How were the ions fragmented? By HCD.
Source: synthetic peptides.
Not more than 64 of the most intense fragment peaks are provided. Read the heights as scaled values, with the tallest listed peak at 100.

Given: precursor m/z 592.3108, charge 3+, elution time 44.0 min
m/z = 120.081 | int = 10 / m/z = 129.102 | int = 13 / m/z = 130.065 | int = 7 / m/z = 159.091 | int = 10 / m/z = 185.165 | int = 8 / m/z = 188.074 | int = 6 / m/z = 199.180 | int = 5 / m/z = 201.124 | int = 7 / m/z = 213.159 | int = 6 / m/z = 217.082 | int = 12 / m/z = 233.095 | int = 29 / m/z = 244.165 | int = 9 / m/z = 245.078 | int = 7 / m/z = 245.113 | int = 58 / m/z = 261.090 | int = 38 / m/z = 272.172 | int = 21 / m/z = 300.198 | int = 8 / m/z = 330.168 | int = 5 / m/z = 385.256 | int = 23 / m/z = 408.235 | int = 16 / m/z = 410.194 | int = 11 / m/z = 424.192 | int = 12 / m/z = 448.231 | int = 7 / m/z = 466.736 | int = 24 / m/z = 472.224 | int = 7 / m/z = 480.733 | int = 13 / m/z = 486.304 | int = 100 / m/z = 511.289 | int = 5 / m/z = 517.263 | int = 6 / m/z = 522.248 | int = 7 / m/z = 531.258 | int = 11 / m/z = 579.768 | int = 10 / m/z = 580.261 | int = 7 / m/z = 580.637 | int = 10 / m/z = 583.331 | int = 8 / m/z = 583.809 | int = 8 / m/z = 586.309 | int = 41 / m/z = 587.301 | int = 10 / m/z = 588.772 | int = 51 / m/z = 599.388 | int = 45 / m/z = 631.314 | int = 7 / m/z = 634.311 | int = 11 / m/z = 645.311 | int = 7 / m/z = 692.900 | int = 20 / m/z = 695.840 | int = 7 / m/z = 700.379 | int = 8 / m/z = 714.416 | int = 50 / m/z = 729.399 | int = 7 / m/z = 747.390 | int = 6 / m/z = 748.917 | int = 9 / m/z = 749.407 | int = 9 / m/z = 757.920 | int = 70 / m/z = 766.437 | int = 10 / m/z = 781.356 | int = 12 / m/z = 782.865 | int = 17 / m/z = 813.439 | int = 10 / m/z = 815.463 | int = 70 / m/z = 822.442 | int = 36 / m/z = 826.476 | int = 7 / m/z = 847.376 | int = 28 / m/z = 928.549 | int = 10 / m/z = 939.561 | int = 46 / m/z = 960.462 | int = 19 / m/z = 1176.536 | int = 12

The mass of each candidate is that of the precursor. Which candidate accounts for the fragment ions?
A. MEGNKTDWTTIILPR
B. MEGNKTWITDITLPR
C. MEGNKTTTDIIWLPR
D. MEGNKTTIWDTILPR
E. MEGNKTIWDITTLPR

Answer: B

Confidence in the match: 99%
Explained peaks: immonium W (159.091), internal TD (217.082), a2 (233.095), b2 (261.090), y2 (272.172), y5 2+ (300.198), internal ITD (330.168), y3 (385.256), y7 2+ (408.235), b7 2+ (424.192), b8-NH3 2+ (472.224), b8 2+ (480.733), y4 (486.304), b9-H2O 2+ (522.248), b9 2+ (531.258), b10-H2O 2+ (579.768), b10-NH3 2+ (580.261), p-H2O 3+ (586.309), b10 2+ (588.772), y5 (599.388), b11 2+ (645.311), b12 2+ (695.840), y6 (714.416), y13-H2O 2+ (748.917), y13-NH3 2+ (749.407), y13 2+ (757.920), y14-H2O 2+ (813.439), y7 (815.463), y14 2+ (822.442), b7 (847.376), y8 (928.549), b8 (960.462), b10 (1176.536)